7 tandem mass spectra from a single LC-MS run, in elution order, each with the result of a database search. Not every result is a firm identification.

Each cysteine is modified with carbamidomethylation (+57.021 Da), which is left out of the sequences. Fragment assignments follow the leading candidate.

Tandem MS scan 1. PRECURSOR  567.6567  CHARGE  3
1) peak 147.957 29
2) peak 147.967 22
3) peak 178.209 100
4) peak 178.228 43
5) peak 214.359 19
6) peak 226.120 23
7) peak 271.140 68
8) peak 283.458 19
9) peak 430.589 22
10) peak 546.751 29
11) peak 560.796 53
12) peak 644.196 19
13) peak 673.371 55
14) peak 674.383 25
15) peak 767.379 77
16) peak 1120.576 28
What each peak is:
| m/z | ion |
|---|---|
| 767.38 | y6 |
| 1120.58 | y9 +PQK |
| 560.80 | y9(2+) |
| 673.37 | y11(2+) +PK |
Interpretation: IK(+114.04)PKPQKPTHEQR, 0.90
Theoretical neutral mass: 1699.9482 Da; Mass error: +0.0 ppm; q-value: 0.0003

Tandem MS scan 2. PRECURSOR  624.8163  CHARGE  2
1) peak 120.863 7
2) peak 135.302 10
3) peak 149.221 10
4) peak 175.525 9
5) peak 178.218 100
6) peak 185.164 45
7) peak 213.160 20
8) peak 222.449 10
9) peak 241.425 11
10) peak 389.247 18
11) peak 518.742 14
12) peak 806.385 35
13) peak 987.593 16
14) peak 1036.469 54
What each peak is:
| m/z | ion |
|---|---|
| 389.25 | y2 +K(+114.04)K |
| 806.39 | y5 +CEQ |
| 1036.47 | y7 +TE |
| 518.74 | y7(2+) |
| 213.16 | b2 +LV |
| 185.16 | a2 |
Interpretation: LVTECEQK(+114.04)K, 0.80 or LVTECEQKK(+114.04), 0.10
The doubt is over which residue is modified.

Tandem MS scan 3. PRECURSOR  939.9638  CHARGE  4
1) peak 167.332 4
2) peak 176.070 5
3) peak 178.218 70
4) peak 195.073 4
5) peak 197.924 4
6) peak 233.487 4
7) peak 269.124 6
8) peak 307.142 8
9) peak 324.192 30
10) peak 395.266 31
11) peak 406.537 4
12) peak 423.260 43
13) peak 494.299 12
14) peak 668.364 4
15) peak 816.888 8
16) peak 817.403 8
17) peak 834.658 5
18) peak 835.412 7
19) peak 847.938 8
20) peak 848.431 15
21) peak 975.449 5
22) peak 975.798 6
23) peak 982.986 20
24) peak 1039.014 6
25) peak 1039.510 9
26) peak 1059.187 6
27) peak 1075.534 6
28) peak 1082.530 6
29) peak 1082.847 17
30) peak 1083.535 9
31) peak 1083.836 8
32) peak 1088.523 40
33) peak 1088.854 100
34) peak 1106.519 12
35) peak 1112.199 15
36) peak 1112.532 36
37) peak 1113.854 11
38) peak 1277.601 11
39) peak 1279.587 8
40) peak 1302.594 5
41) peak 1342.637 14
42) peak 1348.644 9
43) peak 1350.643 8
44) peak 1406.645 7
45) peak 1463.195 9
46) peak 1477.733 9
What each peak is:
| m/z | ion |
|---|---|
| 307.14 | y2 +CK |
| 1075.53 | y9 |
| 1277.60 | y11 +SD |
| 1477.73 | y13 +SI |
| 1039.01 | y19(2+) |
| 975.45 | y26(3+) |
| 1088.52 | y30(3+) |
| 1112.20 | y31(3+) +A |
| 324.19 | b3 +(-17.03)-QVL |
| 423.26 | b4 +V |
| 494.30 | b5 +A |
| 1059.19 | b31(3+) |
| 1039.51 | b20-H2O(2+) |
| 395.27 | a4 |
| 269.12 | internal PGN |
| 1088.85 | y30(3+) iso1 |
| 1112.53 | y31(3+) iso1 |
Interpretation: (-17.03)-QVLVAPGNAGTACSEK(+114.04)ISNTAISISDHTALAQFCK, 0.90
Theoretical neutral mass: 3755.8247 Da; Mass error: +0.4 ppm; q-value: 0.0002

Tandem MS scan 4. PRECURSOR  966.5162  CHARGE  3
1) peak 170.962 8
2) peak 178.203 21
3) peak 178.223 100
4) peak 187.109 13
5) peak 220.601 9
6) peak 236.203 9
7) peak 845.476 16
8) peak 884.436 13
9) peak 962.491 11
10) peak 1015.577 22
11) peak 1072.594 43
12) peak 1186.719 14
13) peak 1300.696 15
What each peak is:
| m/z | ion |
|---|---|
| 845.48 | y6 |
| 1015.58 | y8 +GL |
| 1072.59 | y9 +G |
| 187.11 | b2 +SV |
| 962.49 | y16-NH3(2+) |
Interpretation: SVIGLMDIKPVDWEEIGGLEDVK(+114.04)LK, 0.55

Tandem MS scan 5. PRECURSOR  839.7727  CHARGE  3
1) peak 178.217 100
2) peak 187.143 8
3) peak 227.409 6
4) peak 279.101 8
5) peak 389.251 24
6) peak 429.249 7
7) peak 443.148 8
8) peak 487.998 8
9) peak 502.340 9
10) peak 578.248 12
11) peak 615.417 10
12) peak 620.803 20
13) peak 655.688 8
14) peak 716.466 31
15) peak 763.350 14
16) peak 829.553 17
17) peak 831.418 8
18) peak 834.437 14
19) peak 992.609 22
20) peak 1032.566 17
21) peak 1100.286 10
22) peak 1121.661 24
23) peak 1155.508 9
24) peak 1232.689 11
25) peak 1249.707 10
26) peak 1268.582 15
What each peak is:
| m/z | ion |
|---|---|
| 389.25 | y2 +K(+114.04)K |
| 502.34 | y3 +L |
| 615.42 | y4 +L |
| 716.47 | y5 +T |
| 829.55 | y6 +L |
| 992.61 | y7 +Y |
| 1121.66 | y8 +E |
| 1249.71 | y9 +Q |
| 1155.51 | b9 |
| 578.25 | b9(2+) |
| 1268.58 | b10 +I |
| 763.35 | b12(2+) +QE |
| 1232.69 | y9-NH3 |
Interpretation: YSFHDVKDYIQEYLTLLK(+114.04)K, 0.99
Theoretical neutral mass: 2516.2951 Da; Mass error: +0.5 ppm; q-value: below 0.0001

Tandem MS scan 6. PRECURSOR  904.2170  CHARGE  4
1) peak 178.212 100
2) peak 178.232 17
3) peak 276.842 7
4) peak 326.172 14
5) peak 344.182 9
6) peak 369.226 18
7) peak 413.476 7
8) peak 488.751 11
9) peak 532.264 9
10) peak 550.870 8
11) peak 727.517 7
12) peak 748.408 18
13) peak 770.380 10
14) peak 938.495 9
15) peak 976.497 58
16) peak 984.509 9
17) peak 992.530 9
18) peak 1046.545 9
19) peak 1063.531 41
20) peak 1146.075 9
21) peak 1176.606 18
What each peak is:
| m/z | ion |
|---|---|
| 748.41 | y7 |
| 976.50 | y9 +PM |
| 488.75 | y9(2+) |
| 1063.53 | y10 +S |
| 532.26 | y10(2+) |
| 1176.61 | y11 +L |
| 344.18 | b3 +ETL |
| 326.17 | b3-H2O |
Interpretation: ETLLNSATTSLNSK(+114.04)VVSQYSSLLSPMSVNAVMK, 0.60

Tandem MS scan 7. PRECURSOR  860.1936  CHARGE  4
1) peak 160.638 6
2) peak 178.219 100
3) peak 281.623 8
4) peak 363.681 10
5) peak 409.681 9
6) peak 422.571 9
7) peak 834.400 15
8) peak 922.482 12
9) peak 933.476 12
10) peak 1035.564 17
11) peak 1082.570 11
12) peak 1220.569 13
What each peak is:
| m/z | ion |
|---|---|
| 834.40 | y7 |
| 933.48 | y8 +V |
| 1220.57 | y11 +DTA |
| 922.48 | b9 |
| 1035.56 | b10 +L |
Interpretation: LPEDPLLSGLLDSPALK(+114.04)ACLDTAVENM(+15.99)PSLK, 0.60

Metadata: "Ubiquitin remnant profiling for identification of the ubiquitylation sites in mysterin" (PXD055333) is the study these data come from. The sample comes from Homo sapiens. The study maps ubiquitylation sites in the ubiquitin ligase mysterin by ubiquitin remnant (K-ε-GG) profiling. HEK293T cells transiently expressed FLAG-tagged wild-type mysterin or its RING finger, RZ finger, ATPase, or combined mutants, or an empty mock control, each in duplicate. HEK293T lysates trypsin-digested; K-ε-GG ubiquitin remnant peptides enriched (PTMScan kit); EASY-nLC 1200 C18 120-min gradient; Orbitrap Fusion Lumos DDA, HCD 30%. Experimental condition: strain: HEK293T; material: cells; genotype: mysterin RING finger mutant (H4014N) overexpression; extract: K-ε-GG ubiquitin remnant peptide enrichment. Proteolysis: trypsin. Recorded with HCD fragmentation (instrument: Orbitrap Fusion Lumos).